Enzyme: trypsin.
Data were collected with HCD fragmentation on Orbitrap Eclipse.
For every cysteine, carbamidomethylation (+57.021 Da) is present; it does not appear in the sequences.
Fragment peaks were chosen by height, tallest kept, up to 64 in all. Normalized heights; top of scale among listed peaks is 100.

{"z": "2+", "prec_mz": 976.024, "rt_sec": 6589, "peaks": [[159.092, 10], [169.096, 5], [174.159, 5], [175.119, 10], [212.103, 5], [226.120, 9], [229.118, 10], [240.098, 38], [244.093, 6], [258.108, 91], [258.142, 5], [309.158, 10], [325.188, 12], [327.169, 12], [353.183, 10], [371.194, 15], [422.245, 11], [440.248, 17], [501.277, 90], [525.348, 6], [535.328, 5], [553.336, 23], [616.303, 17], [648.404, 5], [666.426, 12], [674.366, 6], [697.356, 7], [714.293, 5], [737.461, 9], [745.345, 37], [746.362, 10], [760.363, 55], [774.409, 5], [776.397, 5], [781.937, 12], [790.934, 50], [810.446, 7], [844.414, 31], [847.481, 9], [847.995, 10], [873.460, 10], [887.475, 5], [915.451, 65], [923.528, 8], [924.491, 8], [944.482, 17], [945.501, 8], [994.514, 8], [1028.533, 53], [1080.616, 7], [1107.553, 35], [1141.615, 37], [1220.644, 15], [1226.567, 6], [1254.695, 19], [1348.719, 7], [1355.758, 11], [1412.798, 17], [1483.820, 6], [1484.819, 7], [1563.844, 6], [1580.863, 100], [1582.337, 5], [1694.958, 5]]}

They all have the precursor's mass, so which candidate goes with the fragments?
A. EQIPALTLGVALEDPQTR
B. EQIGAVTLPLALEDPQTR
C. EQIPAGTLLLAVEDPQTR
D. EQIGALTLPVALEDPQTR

Answer: C
Matched b and y ions stand at 13 for A, 9 for B, 20 for C and 11 for D.

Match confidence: 99%
Ion assignments:
- 1580.863: y15
- 258.108: b2
- 501.277: y4
- 915.451: y8
- 1028.533: y9
- 790.934: y15(2+)
- 240.098: b2-18
- 1141.615: y10
- 745.345: y6
- 844.414: y7
- 553.336: internal-PAGTLL
- 1254.695: y11
- 616.303: y5
- 440.248: internal-PAGTL
- 1412.798: y13
- 371.194: b3
- 781.937: y15-18(2+)
- 1355.758: y12
- 353.183: b3-18
- 175.119: y1
- 229.118: internal-VE
- 226.120: internal-PQ
- 847.481: y16(2+)
- 923.528: b9
- 1484.819: y14+i
- 697.356: b7
- 810.446: b8
- 1563.844: y15-17
- 1483.820: y14
- 169.096: internal-PA